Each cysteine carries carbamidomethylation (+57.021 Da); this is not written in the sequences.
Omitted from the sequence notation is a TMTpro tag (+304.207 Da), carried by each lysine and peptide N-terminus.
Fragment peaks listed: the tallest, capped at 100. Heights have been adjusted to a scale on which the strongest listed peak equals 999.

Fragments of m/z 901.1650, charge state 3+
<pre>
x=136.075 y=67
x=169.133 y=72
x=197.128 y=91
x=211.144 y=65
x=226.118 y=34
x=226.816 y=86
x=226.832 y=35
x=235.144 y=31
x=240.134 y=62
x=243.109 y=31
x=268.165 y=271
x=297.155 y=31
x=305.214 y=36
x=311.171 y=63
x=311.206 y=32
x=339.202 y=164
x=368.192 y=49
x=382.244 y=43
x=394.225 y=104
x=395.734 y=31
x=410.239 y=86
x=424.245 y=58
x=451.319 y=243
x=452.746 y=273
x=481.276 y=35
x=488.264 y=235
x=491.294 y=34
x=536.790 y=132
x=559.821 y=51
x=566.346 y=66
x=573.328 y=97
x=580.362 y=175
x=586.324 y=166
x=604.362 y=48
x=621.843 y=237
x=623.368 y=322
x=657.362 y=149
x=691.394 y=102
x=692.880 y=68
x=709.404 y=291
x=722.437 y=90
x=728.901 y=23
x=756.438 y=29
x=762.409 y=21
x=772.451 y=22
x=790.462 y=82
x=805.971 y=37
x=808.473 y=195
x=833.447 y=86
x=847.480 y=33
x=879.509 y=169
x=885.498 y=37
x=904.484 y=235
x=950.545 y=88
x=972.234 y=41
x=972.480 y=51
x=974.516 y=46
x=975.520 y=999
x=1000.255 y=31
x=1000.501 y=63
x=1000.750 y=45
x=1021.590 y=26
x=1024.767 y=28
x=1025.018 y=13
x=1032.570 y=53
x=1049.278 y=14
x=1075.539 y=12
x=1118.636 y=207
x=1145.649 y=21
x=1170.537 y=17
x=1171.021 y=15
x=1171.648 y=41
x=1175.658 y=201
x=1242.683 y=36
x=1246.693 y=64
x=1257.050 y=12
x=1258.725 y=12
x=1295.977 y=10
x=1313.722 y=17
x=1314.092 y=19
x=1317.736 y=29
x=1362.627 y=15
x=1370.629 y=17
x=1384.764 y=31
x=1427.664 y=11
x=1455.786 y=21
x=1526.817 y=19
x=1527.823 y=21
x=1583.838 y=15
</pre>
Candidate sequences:
1) WGVS[Formyl]AAAPVAAAAAGPAAAVEEK (prob. 85%)
Chemical formula: C109[13C]14H195N27[15N]4O36
Theoretical neutral mass: 2700.4732 Da
Mass error: -0.0 ppm
Cleavages seen: 19 of 22
From protein: Large ribosomal subunit protein bL12 (rplL, Q6MJ06)
Stretches of unproven order: G2-S4, P8-V9
Fragment assignments: 169.133 int. PV-CO, 197.128 int. PV, 226.118 int. AGP, 240.134 int. AAP, 268.165 int. APV, 297.155 int. AAGP, 305.214 whole tag, 311.171 int. AAAP, 339.202 int. AAPV, 395.734 y(4)-H2O^2, 410.239 int. PVAAA, 451.319 y(1), 481.276 int. PVAAAA, 491.294 b(1), 559.821 y(8)^2, 580.362 y(2), 691.394 y(3)-H2O, 709.404 y(3), 762.409 b(4), 790.462 y(4)-H2O, 808.473 y(4), 833.447 b(5), 879.509 y(5), 904.484 b(6), 950.545 y(6), 975.520 b(7), 1021.590 y(7), 1118.636 y(8), 1171.648 b(9), 1175.658 y(9), 1242.683 b(10), 1246.693 y(10), 1313.722 b(11), 1317.736 y(11), 1384.764 b(12), 1455.786 b(13), 1526.817 b(14), 1527.823 b(14) isotope, 1583.838 b(15)

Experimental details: Protease for the digest: trypsin. Acquired on Orbitrap Fusion Lumos.